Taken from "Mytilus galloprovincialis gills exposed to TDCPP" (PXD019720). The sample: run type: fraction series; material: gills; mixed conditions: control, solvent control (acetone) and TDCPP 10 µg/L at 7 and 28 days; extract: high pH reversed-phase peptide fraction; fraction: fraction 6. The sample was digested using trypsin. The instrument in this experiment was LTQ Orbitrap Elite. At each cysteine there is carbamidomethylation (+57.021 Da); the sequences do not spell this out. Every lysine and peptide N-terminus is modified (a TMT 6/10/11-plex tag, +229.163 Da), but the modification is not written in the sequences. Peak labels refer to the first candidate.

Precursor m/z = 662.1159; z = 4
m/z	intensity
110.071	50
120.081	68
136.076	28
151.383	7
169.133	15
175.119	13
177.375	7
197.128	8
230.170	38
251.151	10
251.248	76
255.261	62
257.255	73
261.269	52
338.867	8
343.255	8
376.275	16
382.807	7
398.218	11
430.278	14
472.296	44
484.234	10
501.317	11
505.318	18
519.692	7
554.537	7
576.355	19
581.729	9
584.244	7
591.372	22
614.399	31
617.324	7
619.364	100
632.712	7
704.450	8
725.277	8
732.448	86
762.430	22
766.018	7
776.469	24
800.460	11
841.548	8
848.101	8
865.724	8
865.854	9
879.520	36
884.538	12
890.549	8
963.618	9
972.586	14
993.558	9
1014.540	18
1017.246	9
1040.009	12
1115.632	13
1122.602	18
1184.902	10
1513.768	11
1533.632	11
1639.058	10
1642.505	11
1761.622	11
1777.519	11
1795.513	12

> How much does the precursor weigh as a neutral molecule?
The neutral mass is 2644.434 Da, from (m/z − 1.00728) × 4.

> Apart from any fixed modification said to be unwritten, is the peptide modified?
No reportable modification.

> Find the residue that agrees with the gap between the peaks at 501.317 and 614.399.
Difference 113.082, in line with leucine or isoleucine (L/I) (residue mass 113.084).

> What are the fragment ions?
immonium H 110.071
immonium F 120.081
y1 175.119
tag ion 230.170
b1 343.255
y4 430.278
b2 472.296
y5 501.317
a3 591.372
y6 614.399
b3 619.364
a4 704.450
b4 732.448
y12(2+) 762.430
y8 800.460
b5 879.520
b6 993.558
b7 1122.602

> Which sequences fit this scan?
IEFLFNEHDNKADIAAAIR
Estimated confidence: 0.99
Not ruled out: none

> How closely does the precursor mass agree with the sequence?
The computed m/z is 662.1167; the error is therefore -1.3 ppm.

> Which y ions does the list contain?
y1, y4, y5, y6, y8 and y12.

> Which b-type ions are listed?
b1, b2, b3, b4, b5, b6 and b7.

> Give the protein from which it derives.
Collagen, type VI, alpha (MGAL_10B046108, A0A8B6EL31), residues 501 to 519.